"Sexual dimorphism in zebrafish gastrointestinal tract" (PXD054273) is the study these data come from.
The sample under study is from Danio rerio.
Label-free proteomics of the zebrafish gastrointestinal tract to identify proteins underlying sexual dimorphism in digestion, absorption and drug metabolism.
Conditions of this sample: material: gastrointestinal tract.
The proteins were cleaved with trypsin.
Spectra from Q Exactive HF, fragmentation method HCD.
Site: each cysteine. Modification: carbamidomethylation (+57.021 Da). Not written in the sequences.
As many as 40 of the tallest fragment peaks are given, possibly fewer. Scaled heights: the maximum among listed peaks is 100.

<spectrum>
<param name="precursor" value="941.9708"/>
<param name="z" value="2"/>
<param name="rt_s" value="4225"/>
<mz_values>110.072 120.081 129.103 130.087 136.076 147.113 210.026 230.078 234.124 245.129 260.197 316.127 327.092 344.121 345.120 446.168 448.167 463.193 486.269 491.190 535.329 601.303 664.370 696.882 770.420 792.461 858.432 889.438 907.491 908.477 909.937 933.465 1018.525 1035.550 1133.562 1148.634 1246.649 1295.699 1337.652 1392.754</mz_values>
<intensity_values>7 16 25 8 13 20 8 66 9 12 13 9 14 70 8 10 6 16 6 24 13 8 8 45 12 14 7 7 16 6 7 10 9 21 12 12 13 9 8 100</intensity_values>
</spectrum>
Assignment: DNNFPFIQDKEFQIK [99%]
Mods: none; Molecular formula: C87H127N21O26; Backbone bonds with an ion: 12 of 14; Protein: Galectin (lgals2a, Q6IQI2); Residues: 74-88; Observed mass: 1881.927 Da; Stretches of unproven order: D1-N2, F12-Q13
Annotation:
120.081: imm. F
129.103: y1-H2O
130.087: y1-NH3
147.113: y1
230.078: b2
245.129: int(FP)
260.197: y2
316.127: a3
327.092: b3-NH3
344.121: b3
463.193: a4
486.269: int(PFIQ)
491.190: b4
535.329: y4
601.303: int(PFIQD)
664.370: y5
696.882: y11++
770.420: y12++
792.461: y6
907.491: y7
933.465: p-NH3++
1018.525: y8-NH3
1035.550: y8
1148.634: y9
1295.699: y10
1392.754: y11